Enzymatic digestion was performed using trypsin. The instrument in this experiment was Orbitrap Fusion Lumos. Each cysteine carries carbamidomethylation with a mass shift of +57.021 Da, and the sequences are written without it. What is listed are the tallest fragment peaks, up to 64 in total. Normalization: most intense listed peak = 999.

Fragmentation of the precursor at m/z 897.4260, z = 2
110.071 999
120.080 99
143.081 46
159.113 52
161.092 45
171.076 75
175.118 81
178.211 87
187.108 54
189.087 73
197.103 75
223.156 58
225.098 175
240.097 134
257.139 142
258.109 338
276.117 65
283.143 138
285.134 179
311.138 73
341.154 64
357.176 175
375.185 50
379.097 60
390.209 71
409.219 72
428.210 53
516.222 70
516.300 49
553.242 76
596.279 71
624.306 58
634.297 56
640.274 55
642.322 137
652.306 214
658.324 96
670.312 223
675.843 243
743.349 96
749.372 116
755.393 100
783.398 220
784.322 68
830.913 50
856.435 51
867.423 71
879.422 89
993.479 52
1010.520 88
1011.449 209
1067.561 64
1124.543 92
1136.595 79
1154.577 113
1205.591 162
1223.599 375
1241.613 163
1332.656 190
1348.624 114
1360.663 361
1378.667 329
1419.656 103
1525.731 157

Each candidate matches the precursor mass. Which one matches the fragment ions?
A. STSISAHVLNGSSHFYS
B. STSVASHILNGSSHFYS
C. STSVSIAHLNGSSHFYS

B fits best. The counts of b and y ions that match are 13 for A, 18 for B and 16 for C.

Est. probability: 99%
Peaks accounted for:
110.071 H immonium
120.080 F immonium
159.113 int SV-CO
161.092 a(2)
171.076 b(2)-H2O
187.108 int SV
189.087 b(2)
197.103 int SH-CO
225.098 int SH
257.139 int HF-CO
258.109 b(3)-H2O
276.117 b(3)
283.143 int FY-CO
285.134 int HF
311.138 int FY
357.176 b(4)-H2O
375.185 b(4)
409.219 int ASHI
428.210 b(5)-H2O
553.242 y(4)
640.274 y(5)
642.322 a(7)
652.306 b(7)-H2O
670.312 b(7)
783.398 b(8)
784.322 y(7)
1010.520 b(10)
1011.449 y(9)
1067.561 b(11)
1124.543 y(10)
1154.577 b(12)
1223.599 b(13)-H2O
1241.613 b(13)
1348.624 y(12)
1360.663 b(14)-H2O
1378.667 b(14)
1419.656 y(13)
1525.731 b(15)